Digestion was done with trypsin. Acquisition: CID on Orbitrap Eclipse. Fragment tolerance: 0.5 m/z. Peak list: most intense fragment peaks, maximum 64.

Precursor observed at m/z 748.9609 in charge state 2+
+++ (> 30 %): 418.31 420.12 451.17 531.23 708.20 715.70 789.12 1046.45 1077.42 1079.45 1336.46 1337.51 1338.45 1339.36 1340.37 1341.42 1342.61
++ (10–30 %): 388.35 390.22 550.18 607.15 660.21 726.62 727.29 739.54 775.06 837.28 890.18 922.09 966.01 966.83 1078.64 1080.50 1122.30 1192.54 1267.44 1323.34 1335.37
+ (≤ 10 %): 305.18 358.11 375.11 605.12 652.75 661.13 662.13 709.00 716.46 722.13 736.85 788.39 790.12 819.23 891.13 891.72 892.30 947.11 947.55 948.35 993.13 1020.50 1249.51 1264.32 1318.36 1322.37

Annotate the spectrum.
a1	390.22
b1	418.31
y1	451.17
b2	531.23
y2	550.18
y3	607.15
b3	660.21
b3 M+1	661.13
y4	708.20
y4 M+1	709.00
b4	789.12
b4 M+1	790.12
y5-H2O	819.23
y5	837.28
b5	890.18
b5 M+1	891.13
b6	947.55
y6-H2O	948.35
b7	1046.45
y7	1079.45
y7 M+1	1080.50

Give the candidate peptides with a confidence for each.
(tmtpro)-IIEETGVK(tmtpro) (prob. 99%)